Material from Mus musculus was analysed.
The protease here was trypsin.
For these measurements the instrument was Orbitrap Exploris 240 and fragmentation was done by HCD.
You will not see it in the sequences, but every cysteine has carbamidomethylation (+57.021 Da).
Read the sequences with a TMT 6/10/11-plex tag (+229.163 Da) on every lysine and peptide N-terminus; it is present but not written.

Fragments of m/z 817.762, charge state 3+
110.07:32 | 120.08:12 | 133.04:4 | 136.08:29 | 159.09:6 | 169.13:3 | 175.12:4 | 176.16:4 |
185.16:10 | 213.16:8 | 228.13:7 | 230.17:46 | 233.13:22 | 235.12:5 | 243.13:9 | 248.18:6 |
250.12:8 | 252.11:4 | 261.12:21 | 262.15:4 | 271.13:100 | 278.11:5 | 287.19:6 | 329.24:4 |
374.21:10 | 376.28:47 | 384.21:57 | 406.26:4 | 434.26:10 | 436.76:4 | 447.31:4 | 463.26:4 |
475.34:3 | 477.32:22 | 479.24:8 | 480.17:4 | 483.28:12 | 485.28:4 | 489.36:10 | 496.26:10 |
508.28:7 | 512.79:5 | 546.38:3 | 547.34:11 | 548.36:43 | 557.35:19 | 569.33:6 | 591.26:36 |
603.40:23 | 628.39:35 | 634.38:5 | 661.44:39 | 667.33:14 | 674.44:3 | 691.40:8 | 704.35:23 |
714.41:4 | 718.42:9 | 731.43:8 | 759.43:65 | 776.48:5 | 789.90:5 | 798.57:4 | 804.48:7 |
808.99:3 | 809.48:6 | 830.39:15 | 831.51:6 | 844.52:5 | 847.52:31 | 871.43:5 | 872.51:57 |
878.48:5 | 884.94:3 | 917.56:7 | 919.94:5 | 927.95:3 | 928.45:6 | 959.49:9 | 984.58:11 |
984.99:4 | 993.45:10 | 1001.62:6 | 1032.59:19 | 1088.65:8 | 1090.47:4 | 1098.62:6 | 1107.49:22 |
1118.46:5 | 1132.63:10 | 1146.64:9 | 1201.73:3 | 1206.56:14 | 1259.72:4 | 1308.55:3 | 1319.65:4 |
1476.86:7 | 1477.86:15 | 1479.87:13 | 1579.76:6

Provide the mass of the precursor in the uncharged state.
2450.264 Da [(m/z − 1.00728) × 3].

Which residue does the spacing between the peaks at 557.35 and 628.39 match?
The interval measures 71.04 and matches alanine (A), residue mass 71.04.

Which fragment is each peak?
175.12 y1
262.15 y2
496.26 y4
667.33 y6
830.39 y7
993.45 y8
1107.49 y9
1206.56 y10
1319.65 y11
1579.76 y13
329.24 b1
557.35 b3
628.39 b4
759.43 b5
872.51 b6
1132.63 b8
479.24 y4-NH3
1090.47 y9-NH3
731.43 a5
844.52 a6
374.21 internal LPY
110.07 immonium H
136.08 immonium Y
230.17 whole tag

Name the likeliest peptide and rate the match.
{"VLDAMLPYLVNYYGNPHSR": 0.99}

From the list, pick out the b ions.
b1, b3, b4, b5, b6 and b8.

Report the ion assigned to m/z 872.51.
The identity of the m/z 872.51 peak is b6: the first 6 residues (VLDAML), charge 1+.

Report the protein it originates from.
Cysteine desulfurase (Nfs1, Q9Z1J3), residues 75 to 93.